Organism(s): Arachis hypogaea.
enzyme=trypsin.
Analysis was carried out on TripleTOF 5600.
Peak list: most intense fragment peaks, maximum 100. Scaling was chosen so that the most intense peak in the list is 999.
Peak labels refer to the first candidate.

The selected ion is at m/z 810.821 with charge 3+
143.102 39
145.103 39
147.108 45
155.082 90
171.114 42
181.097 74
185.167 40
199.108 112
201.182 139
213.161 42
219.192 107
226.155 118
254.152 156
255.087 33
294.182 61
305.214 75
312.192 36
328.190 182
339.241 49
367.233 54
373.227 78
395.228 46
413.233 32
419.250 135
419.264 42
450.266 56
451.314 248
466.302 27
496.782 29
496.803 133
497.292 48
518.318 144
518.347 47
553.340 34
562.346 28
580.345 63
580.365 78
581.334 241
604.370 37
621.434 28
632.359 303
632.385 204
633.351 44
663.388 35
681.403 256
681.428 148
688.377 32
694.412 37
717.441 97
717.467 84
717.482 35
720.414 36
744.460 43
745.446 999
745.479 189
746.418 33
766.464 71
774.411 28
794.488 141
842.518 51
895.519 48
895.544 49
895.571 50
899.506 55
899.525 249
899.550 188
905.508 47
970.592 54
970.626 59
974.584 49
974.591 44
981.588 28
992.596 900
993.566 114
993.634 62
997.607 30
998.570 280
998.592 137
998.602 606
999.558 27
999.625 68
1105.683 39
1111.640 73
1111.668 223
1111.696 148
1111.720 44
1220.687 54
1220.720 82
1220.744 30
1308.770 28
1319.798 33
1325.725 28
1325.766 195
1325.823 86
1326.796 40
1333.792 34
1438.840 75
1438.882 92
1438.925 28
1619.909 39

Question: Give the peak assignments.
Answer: 451.314 -> y1, 580.365 -> y2, 681.403 -> y3, 794.488 -> y4, 895.544 -> y5, 992.596 -> y6, 496.803 -> y6++, 1105.683 -> y7, 553.340 -> y7++, 1220.720 -> y8, 1319.798 -> y9, 766.464 -> y11++, 419.250 -> b1, 518.318 -> b2, 632.359 -> b3, 745.446 -> b4, 842.518 -> b5, 899.525 -> b6, 998.592 -> b7, 1111.668 -> b8, 1325.766 -> b10, 1438.840 -> b11, 562.346 -> y2-H2O, 663.388 -> y3-H2O, 974.584 -> y6-H2O, 997.607 -> y16-H2O++, 1308.770 -> b10-NH3, 1619.909 -> b13-NH3, 604.370 -> a3, 970.592 -> a7, 155.082 -> internal PG, 171.114 -> internal PT-CO, 181.097 -> internal PT-H2O, 199.108 -> internal PT, 294.182 -> internal LPT-H2O, 312.192 -> internal LPT, 367.233 -> internal LPGV, 466.302 -> internal PGVIV, 305.214 -> cleaved tag

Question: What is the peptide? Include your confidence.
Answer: [iTRAQ8plex]-NVNLPGVIVDLPTLTEK[iTRAQ8plex]
Conf.: near certain, 99%

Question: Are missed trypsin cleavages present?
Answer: None were missed.

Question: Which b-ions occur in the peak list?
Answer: b1, b2, b3, b4, b5, b6, b7, b8, b10 and b11.

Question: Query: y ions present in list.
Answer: y1, y2, y3, y4, y5, y6, y7, y8, y9 and y11.

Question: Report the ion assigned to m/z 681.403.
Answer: Ion: y3. m/z: 681.403. Corresponds to the last 3 residues (TEK), charge 1+.